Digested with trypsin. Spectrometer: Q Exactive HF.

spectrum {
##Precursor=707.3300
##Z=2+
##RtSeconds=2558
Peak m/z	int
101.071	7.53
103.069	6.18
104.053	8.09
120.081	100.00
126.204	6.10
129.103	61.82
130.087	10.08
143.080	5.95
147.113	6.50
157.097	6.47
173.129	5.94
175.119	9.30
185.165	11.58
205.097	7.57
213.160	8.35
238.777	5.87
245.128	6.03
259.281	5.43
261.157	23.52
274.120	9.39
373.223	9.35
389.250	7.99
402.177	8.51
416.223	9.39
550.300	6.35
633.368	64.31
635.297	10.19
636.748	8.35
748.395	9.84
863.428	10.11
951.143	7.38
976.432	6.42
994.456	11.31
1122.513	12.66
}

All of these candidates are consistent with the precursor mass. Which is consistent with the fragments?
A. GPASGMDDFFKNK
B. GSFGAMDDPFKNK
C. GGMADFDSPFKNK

Selected: B, GSFGAMDDPFKNK. The counts of b and y ions that match are 3 for A, 9 for B and 4 for C.

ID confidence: 99%
Fragment matches:
ion	m/z
y1	147.113
y2	261.157
y3	389.250
y5	633.368
y6	748.395
y7	863.428
y8	994.456
y10	1122.513
y11++	635.297
y1-H2O	129.103
y1-NH3	130.087
b3-H2O	274.120
b5-H2O	402.177
int. FG	205.097
int. PF	245.128
int. PFK	373.223
immonium M	104.053
immonium F	120.081